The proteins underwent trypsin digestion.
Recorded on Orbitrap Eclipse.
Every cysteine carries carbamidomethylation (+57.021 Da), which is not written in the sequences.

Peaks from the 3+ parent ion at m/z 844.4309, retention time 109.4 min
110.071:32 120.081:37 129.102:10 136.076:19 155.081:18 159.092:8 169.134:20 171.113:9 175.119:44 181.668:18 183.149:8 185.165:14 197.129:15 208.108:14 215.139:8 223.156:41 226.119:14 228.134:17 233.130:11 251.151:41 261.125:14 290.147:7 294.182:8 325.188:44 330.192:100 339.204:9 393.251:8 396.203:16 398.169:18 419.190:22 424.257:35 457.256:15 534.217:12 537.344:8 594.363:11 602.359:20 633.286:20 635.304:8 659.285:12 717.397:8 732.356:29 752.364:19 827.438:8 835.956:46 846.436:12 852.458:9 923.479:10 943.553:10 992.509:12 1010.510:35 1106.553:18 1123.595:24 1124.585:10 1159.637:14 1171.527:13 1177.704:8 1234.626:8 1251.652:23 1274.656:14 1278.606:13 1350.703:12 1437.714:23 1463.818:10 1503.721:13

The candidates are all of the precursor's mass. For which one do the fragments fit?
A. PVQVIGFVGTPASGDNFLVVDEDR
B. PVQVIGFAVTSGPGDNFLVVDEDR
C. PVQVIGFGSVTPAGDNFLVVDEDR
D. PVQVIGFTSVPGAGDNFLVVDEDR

The answer is D, PVQVIGFTSVPGAGDNFLVVDEDR. The b and y ions that match come to 14 for A, 14 for B, 14 for C and 16 for D.

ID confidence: 0.99
Ion assignments: 120.081 (imm. F), 169.134 (a_2), 175.119 (y_1), 197.129 (b_2), 226.119 (int. PGA), 290.147 (y_2), 325.188 (b_3), 398.169 (int. PGAGD), 419.190 (y_3), 424.257 (b_4), 534.217 (y_4), 537.344 (b_5), 594.363 (b_6), 633.286 (y_5), 732.356 (y_6), 752.364 (y_14++), 992.509 (y_8), 1106.553 (y_9), 1278.606 (y_11), 1503.721 (y_14)